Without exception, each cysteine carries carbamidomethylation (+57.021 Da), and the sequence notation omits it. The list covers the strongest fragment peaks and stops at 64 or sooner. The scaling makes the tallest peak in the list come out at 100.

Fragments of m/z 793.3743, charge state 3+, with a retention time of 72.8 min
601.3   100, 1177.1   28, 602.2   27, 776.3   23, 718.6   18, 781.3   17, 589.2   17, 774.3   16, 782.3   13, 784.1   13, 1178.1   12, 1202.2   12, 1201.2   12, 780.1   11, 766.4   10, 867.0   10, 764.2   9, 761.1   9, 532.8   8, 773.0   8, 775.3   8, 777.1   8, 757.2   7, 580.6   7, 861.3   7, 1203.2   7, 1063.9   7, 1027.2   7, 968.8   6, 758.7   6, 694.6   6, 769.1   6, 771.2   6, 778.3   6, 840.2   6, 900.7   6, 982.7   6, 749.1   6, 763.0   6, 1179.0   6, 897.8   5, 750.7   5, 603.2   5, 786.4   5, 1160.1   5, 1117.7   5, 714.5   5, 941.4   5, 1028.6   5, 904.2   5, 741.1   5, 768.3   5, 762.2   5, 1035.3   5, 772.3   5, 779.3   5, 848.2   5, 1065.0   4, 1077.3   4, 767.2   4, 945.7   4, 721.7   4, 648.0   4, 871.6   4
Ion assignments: no assignments
Match: unassigned
Measured neutral mass: 2377.101 Da

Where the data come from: The digestion used trypsin. Fragmentation was carried out by CID. The fragment scans are low resolution (about ±0.5 m/z).